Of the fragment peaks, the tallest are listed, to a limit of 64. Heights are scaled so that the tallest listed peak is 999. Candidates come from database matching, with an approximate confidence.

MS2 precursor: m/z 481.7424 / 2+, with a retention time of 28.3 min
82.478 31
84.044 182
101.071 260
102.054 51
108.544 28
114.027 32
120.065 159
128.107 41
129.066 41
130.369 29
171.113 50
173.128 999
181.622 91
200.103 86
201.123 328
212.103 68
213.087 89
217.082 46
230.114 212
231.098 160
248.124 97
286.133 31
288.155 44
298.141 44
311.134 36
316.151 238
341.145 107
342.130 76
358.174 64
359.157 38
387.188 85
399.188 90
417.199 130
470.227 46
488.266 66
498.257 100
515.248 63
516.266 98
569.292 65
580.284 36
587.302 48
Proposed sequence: TVTDVAQQT, probability 98%
Calculated monoisotopic mass: 961.4716 Da
What each peak is:
  84.04 imm Q-NH3
  101.07 imm Q
  102.05 y1-H2O
  120.07 y1
  171.11 internal VA
  173.13 a2
  200.10 internal AQ
  201.12 b2
  217.08 internal TD
  230.11 y2-H2O
  231.10 y2-NH3
  248.12 y2
  298.14 internal VTD-H2O
  316.15 internal VTD
  358.17 y3-H2O
  359.16 y3-NH3
  387.19 internal TDVA
  399.19 b4-H2O
  417.20 b4
  498.26 b5-H2O
  516.27 b5
  569.29 b6-H2O
  587.30 b6

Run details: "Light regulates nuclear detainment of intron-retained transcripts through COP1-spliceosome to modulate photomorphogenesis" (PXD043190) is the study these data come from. This one is from Arabidopsis thaliana. Conditions of this sample: genotype: DCS1 overexpression (YFP tag); treatment: immunoprecipitation bait DCS1 (YFP tag). The proteins were cleaved with trypsin. Acquisition details: instrument Orbitrap Fusion, fragmentation HCD.